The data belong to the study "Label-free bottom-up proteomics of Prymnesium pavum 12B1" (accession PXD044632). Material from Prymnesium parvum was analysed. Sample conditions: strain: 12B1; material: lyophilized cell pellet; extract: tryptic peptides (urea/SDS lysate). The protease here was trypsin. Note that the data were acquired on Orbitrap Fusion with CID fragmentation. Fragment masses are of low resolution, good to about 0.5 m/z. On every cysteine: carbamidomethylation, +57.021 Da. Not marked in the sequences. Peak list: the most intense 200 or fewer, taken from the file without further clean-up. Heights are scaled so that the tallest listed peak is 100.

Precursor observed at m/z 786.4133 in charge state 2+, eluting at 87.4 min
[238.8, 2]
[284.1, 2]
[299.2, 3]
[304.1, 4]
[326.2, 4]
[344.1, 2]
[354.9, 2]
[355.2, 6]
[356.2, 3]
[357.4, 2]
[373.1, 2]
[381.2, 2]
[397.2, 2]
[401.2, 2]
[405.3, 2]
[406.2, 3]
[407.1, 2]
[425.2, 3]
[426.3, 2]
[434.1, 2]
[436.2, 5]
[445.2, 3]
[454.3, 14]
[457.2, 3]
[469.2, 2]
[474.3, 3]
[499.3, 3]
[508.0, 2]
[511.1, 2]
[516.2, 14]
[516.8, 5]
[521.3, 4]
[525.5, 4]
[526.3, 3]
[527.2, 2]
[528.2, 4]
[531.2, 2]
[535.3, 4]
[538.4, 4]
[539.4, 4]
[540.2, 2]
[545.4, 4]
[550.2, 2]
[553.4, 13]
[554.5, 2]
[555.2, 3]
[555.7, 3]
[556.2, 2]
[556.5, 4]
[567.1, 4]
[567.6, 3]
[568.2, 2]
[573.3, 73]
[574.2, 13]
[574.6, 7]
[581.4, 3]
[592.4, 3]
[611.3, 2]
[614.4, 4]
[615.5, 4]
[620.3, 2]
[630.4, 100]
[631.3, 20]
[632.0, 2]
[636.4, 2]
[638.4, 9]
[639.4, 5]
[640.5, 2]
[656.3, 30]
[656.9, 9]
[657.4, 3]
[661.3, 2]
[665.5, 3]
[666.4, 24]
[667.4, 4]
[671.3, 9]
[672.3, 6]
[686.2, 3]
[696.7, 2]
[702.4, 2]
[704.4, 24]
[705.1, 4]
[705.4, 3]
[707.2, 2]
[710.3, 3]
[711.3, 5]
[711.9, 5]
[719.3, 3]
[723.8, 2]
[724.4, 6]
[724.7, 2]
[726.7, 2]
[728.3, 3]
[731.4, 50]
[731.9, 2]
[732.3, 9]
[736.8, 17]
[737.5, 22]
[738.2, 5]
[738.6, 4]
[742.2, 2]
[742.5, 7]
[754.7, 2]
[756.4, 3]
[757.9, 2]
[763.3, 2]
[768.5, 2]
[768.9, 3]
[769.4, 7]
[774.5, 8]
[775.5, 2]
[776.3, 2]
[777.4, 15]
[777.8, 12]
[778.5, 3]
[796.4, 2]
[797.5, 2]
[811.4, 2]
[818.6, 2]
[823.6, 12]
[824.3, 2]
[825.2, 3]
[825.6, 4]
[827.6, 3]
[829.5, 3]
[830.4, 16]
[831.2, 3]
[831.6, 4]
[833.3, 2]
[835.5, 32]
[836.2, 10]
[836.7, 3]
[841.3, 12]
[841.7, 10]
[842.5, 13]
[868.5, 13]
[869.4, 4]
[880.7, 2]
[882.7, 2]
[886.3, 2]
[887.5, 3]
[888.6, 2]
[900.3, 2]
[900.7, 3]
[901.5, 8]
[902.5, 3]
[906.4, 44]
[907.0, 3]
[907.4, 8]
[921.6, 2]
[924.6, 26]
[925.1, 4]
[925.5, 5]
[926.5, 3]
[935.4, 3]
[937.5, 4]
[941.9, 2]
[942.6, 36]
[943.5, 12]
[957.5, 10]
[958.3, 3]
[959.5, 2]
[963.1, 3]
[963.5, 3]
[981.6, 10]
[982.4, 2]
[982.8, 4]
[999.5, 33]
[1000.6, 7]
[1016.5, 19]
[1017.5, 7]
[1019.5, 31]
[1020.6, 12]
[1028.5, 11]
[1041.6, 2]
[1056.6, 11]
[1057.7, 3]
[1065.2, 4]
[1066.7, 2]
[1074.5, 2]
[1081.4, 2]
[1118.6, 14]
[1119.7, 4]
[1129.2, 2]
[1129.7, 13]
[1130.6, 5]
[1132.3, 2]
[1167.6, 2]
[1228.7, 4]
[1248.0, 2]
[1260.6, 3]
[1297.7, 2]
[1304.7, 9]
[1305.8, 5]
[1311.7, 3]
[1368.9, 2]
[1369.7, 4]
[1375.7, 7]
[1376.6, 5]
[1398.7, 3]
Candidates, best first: {"LETVLDAVTGPATER": "very high, 99%"}
Modifications: none
Chemical formula: C67H114N18O25
Theoretical neutral mass: 1570.8203 Da
Organism: Prymnesium parvum
Residues the ladder does not order: L1-T3, P11-A12, E14-R15
Interpreted peaks: y6 at 630.4, y5 at 573.3, y7 at 731.4, b9 at 942.6, b10 at 999.5, b9-H2O at 924.6, y6 iso1 at 631.3, y10 at 1016.5, y8 at 830.4, precursor-H2O++ at 777.4, y5 iso1 at 574.2, y11 at 1129.7, b9 iso1 at 943.5, b10-H2O at 981.6, b6 at 671.3, b10 iso1 at 1000.6, y10 iso1 at 1017.5, y11 iso1 at 1130.6, y12 at 1228.7, y2 at 304.1, b3-H2O at 326.2, b5-H2O at 538.4, y13-H2O at 1311.7, b3 at 344.1, b12 at 1167.6, y3 at 405.3, b10-H2O iso1 at 982.4